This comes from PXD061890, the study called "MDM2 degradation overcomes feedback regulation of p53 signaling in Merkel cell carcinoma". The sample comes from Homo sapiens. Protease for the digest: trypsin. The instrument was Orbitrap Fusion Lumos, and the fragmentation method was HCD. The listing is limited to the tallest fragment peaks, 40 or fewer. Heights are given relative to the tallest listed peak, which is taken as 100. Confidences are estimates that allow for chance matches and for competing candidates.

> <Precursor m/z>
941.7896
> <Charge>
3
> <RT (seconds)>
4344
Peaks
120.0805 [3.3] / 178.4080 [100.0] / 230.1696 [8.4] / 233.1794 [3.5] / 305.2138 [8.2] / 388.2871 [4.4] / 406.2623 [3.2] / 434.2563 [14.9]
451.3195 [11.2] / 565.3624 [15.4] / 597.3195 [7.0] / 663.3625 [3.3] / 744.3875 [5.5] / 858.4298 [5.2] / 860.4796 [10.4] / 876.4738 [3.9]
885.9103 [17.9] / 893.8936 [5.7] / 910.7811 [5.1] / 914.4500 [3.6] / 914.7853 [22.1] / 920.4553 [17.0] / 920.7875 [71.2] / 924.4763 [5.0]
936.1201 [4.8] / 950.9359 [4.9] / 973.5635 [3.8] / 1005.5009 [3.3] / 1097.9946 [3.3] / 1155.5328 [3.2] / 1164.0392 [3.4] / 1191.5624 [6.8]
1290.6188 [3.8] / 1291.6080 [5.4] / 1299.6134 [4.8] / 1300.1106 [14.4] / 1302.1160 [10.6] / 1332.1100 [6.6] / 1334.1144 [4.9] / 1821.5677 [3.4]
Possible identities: {"[TMTpro]-EYFGGFGEVESIELPM[Oxidation]DNK[TMTpro] with a potassium ion in place of a proton (+37.956 Da); the site is not settled": "90%"}
Organism: Homo sapiens
Neutral mass: 2822.347 Da
Fragment annotation:
120.0805  imm(F)
305.2138  intact tag
406.2623  a1
434.2563  b1
451.3195  y1
565.3624  y2
597.3195  b2
663.3625  y3-NH3
744.3875  b3
858.4298  b5
860.4796  y5-CH4SO
920.4553  p-CH4SO(3+)
924.4763  y5
973.5635  y6-CH4SO
1005.5009  b6
1191.5624  b8
1290.6188  b9